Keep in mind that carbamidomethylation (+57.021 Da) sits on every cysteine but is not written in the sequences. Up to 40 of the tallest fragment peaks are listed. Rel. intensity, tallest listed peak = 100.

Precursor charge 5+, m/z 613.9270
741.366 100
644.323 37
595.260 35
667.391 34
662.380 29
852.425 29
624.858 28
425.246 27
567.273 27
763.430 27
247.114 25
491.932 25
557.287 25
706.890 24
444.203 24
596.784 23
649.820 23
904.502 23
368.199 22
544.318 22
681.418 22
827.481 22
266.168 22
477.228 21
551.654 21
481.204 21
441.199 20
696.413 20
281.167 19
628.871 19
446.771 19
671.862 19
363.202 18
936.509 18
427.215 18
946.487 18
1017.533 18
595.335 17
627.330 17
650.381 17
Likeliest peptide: KDPRPFFKFAKEIYPGQFQPSLCHK [fairly high, 90%]
Molecular formula: C145H213N37O35S | Protein match: NAD-dependent protein deacetylase sirtuin-1 (SIRT1, Q96EB6) | Location: 304-328 | Taxon: Homo sapiens | Measured neutral mass: 3064.599 Da | Residues whose order the peaks leave open: K1-K11, E12-Y14, P15-Q19, C23-K25
Fragment assignments: 444.20 (y3+), 557.29 (y4+), 644.32 (y5+), 649.82 (y11++), 741.37 (y6+), 852.43 (y14++)

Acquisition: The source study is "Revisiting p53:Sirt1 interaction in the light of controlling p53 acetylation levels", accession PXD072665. The sample was prepared from Homo sapiens. Sample details: material: recombinant Sirt1; treatment: DSBU cross-linking; extract: AspN and trypsin digest. Cleavage enzyme: trypsin.